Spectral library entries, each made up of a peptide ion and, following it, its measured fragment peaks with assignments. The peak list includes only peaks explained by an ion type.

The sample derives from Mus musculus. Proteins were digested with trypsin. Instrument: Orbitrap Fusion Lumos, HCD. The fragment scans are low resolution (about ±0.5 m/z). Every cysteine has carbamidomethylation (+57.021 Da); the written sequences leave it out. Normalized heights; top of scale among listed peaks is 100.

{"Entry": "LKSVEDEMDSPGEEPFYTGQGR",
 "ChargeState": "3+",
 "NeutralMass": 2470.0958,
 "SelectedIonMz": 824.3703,
 "mz": [120.06, 175.15, 232.12, 242.13, 417.20, 418.24, 463.44, 500.22, 518.25, 519.24, 557.21, 660.48, 669.48, 681.29, 682.28, 801.30, 828.36, 829.34, 907.37, 925.39, 926.38, 932.39],
 "intensity": [5, 4, 5, 7, 19, 5, 44, 6, 33, 7, 5, 8, 20, 37, 16, 7, 31, 10, 4, 100, 49, 4],
 "label": ["Imm-F", "y_1", "y_2", "b_2", "y_4", "y_4 isotope", "y_8++", "y_5-H2O", "y_5", "y_5 isotope", "b_5", "y_12-H2O++", "y_12++", "y_6", "y_6 isotope", "b_7", "y_7", "y_7 isotope", "y_8-H2O", "y_8", "y_8 isotope", "b_8"]}
Estimated probability: 99%